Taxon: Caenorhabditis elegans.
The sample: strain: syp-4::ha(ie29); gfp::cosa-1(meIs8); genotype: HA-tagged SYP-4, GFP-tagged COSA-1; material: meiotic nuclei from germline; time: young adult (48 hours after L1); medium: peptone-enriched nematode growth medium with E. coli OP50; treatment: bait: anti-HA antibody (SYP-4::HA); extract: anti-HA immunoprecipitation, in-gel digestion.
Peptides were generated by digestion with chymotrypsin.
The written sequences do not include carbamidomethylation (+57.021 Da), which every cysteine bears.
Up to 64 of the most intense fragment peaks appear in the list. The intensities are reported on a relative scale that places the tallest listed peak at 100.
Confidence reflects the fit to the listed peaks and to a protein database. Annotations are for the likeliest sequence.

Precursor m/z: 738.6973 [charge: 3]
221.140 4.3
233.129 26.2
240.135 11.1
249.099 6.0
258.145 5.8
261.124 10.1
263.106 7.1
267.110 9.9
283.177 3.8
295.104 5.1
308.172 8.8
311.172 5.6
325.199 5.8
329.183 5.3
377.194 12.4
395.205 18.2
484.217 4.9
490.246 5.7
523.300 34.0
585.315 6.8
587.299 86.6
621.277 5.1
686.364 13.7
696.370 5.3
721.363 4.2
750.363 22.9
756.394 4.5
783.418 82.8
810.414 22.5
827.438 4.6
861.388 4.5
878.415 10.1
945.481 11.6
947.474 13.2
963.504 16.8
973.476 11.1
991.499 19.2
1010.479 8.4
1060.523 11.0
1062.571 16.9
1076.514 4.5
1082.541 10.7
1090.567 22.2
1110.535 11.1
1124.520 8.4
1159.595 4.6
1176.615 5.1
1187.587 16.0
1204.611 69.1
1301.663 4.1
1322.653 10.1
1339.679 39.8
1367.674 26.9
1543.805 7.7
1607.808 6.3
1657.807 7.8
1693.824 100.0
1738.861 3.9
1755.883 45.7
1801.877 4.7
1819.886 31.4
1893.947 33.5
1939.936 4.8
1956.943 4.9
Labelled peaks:
* 587.299 = y5
* 783.418 = y7-CH4SO
* 1204.611 = b10
* 1755.883 = y15-CH4SO
* 1339.679 = a11
* 523.300 = y5-CH4SO
* 1819.886 = y15
* 1367.674 = b11
* 750.363 = y6
* 1090.567 = b9
* 991.499 = b8
* 395.205 = b3
* 1062.571 = a9
* 963.504 = a8
* 1187.587 = b10-NH3
* 686.364 = y6-CH4SO
* 377.194 = b3-H2O
* 240.135 = b2-H2O
* 1060.523 = y9-CH4SO
* 878.415 = b7
* 1124.520 = y9
* 1010.479 = y8
* 1543.805 = y13-CH4SO
* 263.106 = y2
* 585.315 = internal PYPAR
* 1607.808 = y13
* 258.145 = b2
* 325.199 = internal PAR
* 490.246 = y4
* 696.370 = internal PDRDLV
* 1176.615 = a10
* 484.217 = internal PDRD
* 1956.943 = y16
* 1801.877 = y15-H2O
* 1159.595 = y10-CH4SO
* 861.388 = b7-NH3
Candidate sequences:
1. KEHPDRDLVNYPYPARPM[Oxidation] - very strong
Mods: oxidation on M18
Calculated mass: 2213.0688 Da
Precursor error: +0.6 ppm
Matched intensity: 67%
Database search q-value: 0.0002
From protein: ATP synthase F(0) complex subunit B2, mitochondrial (asb-2, Q19126)
Residues: 85-102
Precursor neutral mass: 2213.070 Da